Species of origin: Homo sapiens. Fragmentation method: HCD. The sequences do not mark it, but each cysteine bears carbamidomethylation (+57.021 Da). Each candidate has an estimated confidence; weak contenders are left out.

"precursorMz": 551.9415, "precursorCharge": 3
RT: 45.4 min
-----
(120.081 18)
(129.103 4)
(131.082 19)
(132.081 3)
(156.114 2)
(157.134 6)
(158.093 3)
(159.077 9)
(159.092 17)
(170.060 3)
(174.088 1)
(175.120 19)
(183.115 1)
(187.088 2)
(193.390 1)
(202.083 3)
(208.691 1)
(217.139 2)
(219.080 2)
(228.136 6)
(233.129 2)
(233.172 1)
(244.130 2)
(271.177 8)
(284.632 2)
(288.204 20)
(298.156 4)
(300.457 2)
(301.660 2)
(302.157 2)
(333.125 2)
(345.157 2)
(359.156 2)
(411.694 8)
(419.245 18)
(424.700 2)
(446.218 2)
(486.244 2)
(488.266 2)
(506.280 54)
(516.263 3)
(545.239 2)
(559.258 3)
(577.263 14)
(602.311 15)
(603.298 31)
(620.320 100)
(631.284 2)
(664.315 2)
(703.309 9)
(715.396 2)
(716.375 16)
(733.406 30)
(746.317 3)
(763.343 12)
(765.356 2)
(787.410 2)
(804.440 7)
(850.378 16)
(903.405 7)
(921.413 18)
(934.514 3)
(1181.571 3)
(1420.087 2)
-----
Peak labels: 620.320 -> y5, 506.280 -> y4, 603.298 -> y5-NH3, 733.406 -> y6, 288.204 -> y2, 131.082 -> a2, 175.120 -> y1, 419.245 -> y3, 921.413 -> b8, 120.081 -> F immonium, 159.092 -> W immonium, 716.375 -> y6-NH3, 850.378 -> b7, 602.311 -> y5-H2O, 159.077 -> b2, 703.309 -> b6, 271.177 -> y2-NH3, 804.440 -> y7, 903.405 -> b8-H2O, 228.136 -> int(LN), 1181.571 -> y10, 202.083 -> int(NS), 158.093 -> y1-NH3, 715.396 -> y6-H2O, 488.266 -> y4-H2O, 345.157 -> b3, 333.125 -> int(NSM), 301.660 -> y5-H2O 2+, 359.156 -> int(KDD), 545.239 -> int(WKDD), 787.410 -> y7-NH3, 219.080 -> int(SM), 244.130 -> int(KD), 174.088 -> int(NS-CO)
Call: SAWKDDFALNSMLR (high)
Modified residues: none
Calculated mass: 1652.7981 Da
Precursor error: +2.8 ppm
Bond coverage: 11 of 13
Organism: Homo sapiens
Observed mass: 1652.803 Da
Order taken from the database: S1-A2